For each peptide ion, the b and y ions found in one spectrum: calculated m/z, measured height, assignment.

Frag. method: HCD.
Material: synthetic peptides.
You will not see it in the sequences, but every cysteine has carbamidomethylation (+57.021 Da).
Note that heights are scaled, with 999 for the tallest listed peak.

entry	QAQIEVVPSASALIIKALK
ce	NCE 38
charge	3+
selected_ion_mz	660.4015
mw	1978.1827
m/e & RA & Annotation \\
147.113 & 621 & y_1 \\
200.103 & 511 & b_2 \\
260.197 & 337 & y_2 \\
328.162 & 640 & b_3 \\
331.234 & 333 & y_3 \\
399.794 & 46 & y_7++ \\
441.246 & 77 & b_4 \\
459.329 & 490 & y_4 \\
557.863 & 115 & y_11++ \\
570.288 & 393 & b_5 \\
572.413 & 630 & y_5 \\
606.390 & 856 & y_12++ \\
655.924 & 79 & y_13++ \\
669.357 & 306 & b_6 \\
685.497 & 646 & y_6 \\
768.425 & 170 & b_7 \\
798.581 & 487 & y_7 \\
869.618 & 252 & y_8 \\
956.650 & 459 & y_9 \\
1023.547 & 68 & b_10 \\
1027.687 & 241 & y_10 \\
1114.719 & 424 & y_11 \\
1211.772 & 999 & y_12 \\
$$$$

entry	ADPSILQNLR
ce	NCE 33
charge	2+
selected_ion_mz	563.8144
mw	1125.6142
m/e & RA & Annotation \\
175.119 & 95 & y_1 \\
187.071 & 77 & b_2 \\
284.124 & 12 & b_3 \\
288.203 & 26 & y_2 \\
322.198 & 14 & y_5++ \\
371.156 & 30 & b_4 \\
378.740 & 11 & y_6++ \\
402.246 & 110 & y_3 \\
422.256 & 7 & y_7++ \\
470.782 & 999 & y_8++ \\
484.240 & 22 & b_5 \\
530.305 & 343 & y_4 \\
597.324 & 18 & b_6 \\
643.389 & 704 & y_5 \\
756.473 & 336 & y_6 \\
843.505 & 396 & y_7 \\
940.557 & 197 & y_8 \\
$$$$

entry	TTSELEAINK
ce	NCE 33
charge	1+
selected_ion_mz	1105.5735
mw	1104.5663
m/e & RA & Annotation \\
147.113 & 85 & y_1 \\
203.103 & 142 & b_2 \\
261.156 & 800 & y_2 \\
374.240 & 469 & y_3 \\
419.177 & 557 & b_4 \\
445.277 & 999 & y_4 \\
532.261 & 305 & b_5 \\
574.320 & 551 & y_5 \\
661.304 & 531 & b_6 \\
732.341 & 868 & b_7 \\
816.446 & 76 & y_7 \\
845.425 & 149 & b_8 \\
903.478 & 138 & y_8 \\
$$$$

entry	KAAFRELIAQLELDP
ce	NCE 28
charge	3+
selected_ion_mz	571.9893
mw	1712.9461
m/e & RA & Annotation \\
116.071 & 999 & y_1 \\
231.098 & 403 & y_2 \\
465.282 & 39 & b_8++ \\
500.801 & 31 & b_9++ \\
564.830 & 506 & b_10++ \\
621.372 & 549 & b_11++ \\
685.893 & 867 & b_12++ \\
703.389 & 24 & b_6 \\
742.435 & 187 & b_13++ \\
799.949 & 708 & b_14++ \\
816.473 & 65 & b_7 \\
929.557 & 127 & b_8 \\
1000.594 & 88 & b_9 \\
1128.652 & 92 & b_10 \\
1241.736 & 25 & b_11 \\
$$$$

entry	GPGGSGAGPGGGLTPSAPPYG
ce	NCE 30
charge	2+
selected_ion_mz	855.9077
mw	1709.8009
m/e & RA & Annotation \\
155.081 & 6 & b_2 \\
212.103 & 4 & b_3 \\
239.103 & 34 & y_2 \\
269.124 & 6 & b_4 \\
336.155 & 193 & y_3 \\
356.156 & 6 & b_5 \\
433.208 & 999 & y_4 \\
484.215 & 8 & b_7 \\
504.245 & 27 & y_5 \\
541.237 & 8 & b_8 \\
688.330 & 65 & y_7 \\
695.311 & 5 & b_10 \\
752.332 & 6 & b_11 \\
789.378 & 11 & y_8 \\
809.354 & 7 & b_12 \\
922.438 & 22 & b_13 \\
1023.485 & 54 & b_14 \\
1207.570 & 11 & b_16 \\
1227.600 & 6 & y_14 \\
1278.607 & 92 & b_17 \\
$$$$

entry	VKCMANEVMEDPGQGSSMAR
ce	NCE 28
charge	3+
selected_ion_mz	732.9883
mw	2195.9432
m/e & RA & Annotation \\
175.119 & 56 & y_1 \\
417.186 & 152 & b_7++ \\
445.711 & 864 & y_9++ \\
464.229 & 41 & y_4 \\
503.225 & 183 & y_10++ \\
519.242 & 43 & b_4 \\
551.261 & 130 & y_5 \\
590.279 & 46 & b_5 \\
608.282 & 569 & y_6 \\
633.266 & 42 & y_12++ \\
654.275 & 50 & b_11++ \\
736.341 & 143 & y_7 \\
793.362 & 278 & y_8 \\
833.364 & 230 & b_7 \\
890.415 & 999 & y_9 \\
932.433 & 410 & b_8 \\
1005.442 & 215 & y_10 \\
1063.473 & 132 & b_9 \\
1134.484 & 129 & y_11 \\
1265.525 & 125 & y_12 \\
1307.543 & 264 & b_11 \\
$$$$

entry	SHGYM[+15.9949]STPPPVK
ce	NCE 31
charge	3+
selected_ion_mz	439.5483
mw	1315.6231
m/e & RA & Annotation \\
147.113 & 273 & y_1 \\
220.647 & 20 & y_4++ \\
225.098 & 283 & b_2 \\
246.181 & 50 & y_2 \\
269.173 & 190 & y_5++ \\
282.120 & 140 & b_3 \\
296.613 & 57 & b_5++ \\
343.234 & 252 & y_3 \\
440.287 & 881 & y_4 \\
445.183 & 360 & b_4 \\
536.232 & 31 & b_10++ \\
537.340 & 999 & y_5 \\
592.218 & 220 & b_5 \\
638.387 & 24 & y_6 \\
679.250 & 70 & b_6 \\
725.419 & 39 & y_7 \\
780.298 & 17 & b_7 \\
$$$$

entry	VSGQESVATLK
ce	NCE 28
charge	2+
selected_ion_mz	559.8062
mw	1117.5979
m/e & RA & Annotation \\
147.113 & 81 & y_1 \\
187.108 & 453 & b_2 \\
244.129 & 17 & b_3 \\
260.197 & 74 & y_2 \\
361.245 & 130 & y_3 \\
372.188 & 72 & b_4 \\
432.282 & 190 & y_4 \\
438.245 & 87 & y_8++ \\
466.756 & 80 & y_9++ \\
510.272 & 200 & y_10++ \\
531.350 & 105 & y_5 \\
588.262 & 16 & b_6 \\
618.382 & 419 & y_6 \\
687.331 & 9 & b_7 \\
747.425 & 640 & y_7 \\
758.368 & 5 & b_8 \\
875.483 & 126 & y_8 \\
932.505 & 999 & y_9 \\
1019.537 & 788 & y_10 \\
$$$$

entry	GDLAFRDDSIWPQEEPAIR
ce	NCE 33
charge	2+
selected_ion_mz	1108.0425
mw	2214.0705
m/e & RA & Annotation \\
175.119 & 262 & y_1 \\
286.140 & 63 & b_3 \\
288.203 & 16 & y_2 \\
357.177 & 44 & b_4 \\
359.240 & 11 & y_3 \\
456.293 & 532 & y_4 \\
504.245 & 19 & b_5 \\
585.336 & 158 & y_5 \\
660.346 & 59 & b_6 \\
714.378 & 33 & y_6 \\
775.373 & 102 & b_7 \\
842.437 & 16 & y_7 \\
856.424 & 36 & y_14++ \\
890.400 & 375 & b_8 \\
929.958 & 21 & y_15++ \\
939.489 & 349 & y_8 \\
965.476 & 17 & y_16++ \\
977.432 & 41 & b_9 \\
1022.018 & 999 & y_17++ \\
1079.532 & 12 & y_18++ \\
1090.516 & 91 & b_10 \\
1125.569 & 186 & y_9 \\
1238.653 & 43 & y_10 \\
1276.596 & 183 & b_11 \\
1325.685 & 323 & y_11 \\
1440.712 & 88 & y_12 \\
1501.707 & 28 & b_13 \\
1555.739 & 85 & y_13 \\
1630.750 & 72 & b_14 \\
1759.792 & 133 & b_15 \\
$$$$

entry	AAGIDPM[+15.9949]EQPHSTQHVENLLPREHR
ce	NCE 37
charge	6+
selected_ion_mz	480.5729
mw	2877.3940
m/e & RA & Annotation \\
143.081 & 422 & b_2 \\
175.119 & 999 & y_1 \\
200.103 & 291 & b_3 \\
312.178 & 740 & y_2 \\
313.187 & 166 & b_4 \\
347.691 & 116 & y_5++ \\
404.233 & 49 & y_6++ \\
428.214 & 169 & b_5 \\
441.220 & 83 & y_3 \\
460.775 & 71 & y_7++ \\
467.257 & 154 & y_11+++ \\
517.796 & 385 & y_8++ \\
572.636 & 83 & y_14+++ \\
582.318 & 956 & y_9++ \\
618.322 & 321 & y_15+++ \\
631.852 & 677 & y_10++ \\
650.673 & 337 & y_16+++ \\
694.374 & 130 & y_5 \\
700.381 & 431 & y_11++ \\
764.411 & 257 & y_12++ \\
814.934 & 224 & y_13++ \\
858.450 & 459 & y_14++ \\
975.506 & 192 & y_16++ \\
$$$$

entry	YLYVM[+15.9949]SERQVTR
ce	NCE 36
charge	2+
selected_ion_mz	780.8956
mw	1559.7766
m/e & RA & Annotation \\
175.119 & 500 & y_1 \\
276.167 & 67 & y_2 \\
277.155 & 999 & b_2 \\
375.235 & 56 & y_3 \\
394.722 & 132 & y_6++ \\
438.238 & 106 & y_7++ \\
440.218 & 429 & b_3 \\
503.294 & 162 & y_4 \\
539.286 & 21 & b_4 \\
659.395 & 93 & y_5 \\
875.469 & 23 & y_7 \\
$$$$

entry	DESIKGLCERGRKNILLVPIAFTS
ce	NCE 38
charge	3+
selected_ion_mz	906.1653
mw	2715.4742
m/e & RA & Annotation \\
106.050 & 72 & y_1 \\
207.098 & 803 & y_2 \\
245.077 & 374 & b_2 \\
332.109 & 346 & b_3 \\
354.166 & 62 & y_3 \\
445.193 & 47 & b_4 \\
743.393 & 48 & b_7 \\
822.418 & 82 & b_14++ \\
878.960 & 62 & b_15++ \\
935.502 & 294 & b_16++ \\
992.044 & 555 & b_17++ \\
1041.578 & 999 & b_18++ \\
1090.104 & 200 & b_19++ \\
1146.646 & 323 & b_20++ \\
1182.165 & 569 & b_21++ \\
$$$$

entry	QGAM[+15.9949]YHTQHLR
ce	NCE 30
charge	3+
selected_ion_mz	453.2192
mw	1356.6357
m/e & RA & Annotation \\
175.119 & 999 & y_1 \\
213.135 & 93 & y_3++ \\
288.203 & 202 & y_2 \\
327.688 & 475 & y_5++ \\
396.217 & 629 & y_6++ \\
425.262 & 631 & y_3 \\
477.749 & 892 & y_7++ \\
551.267 & 134 & y_8++ \\
553.320 & 597 & y_4 \\
615.296 & 135 & y_10++ \\
654.368 & 976 & y_5 \\
791.427 & 137 & y_6 \\
$$$$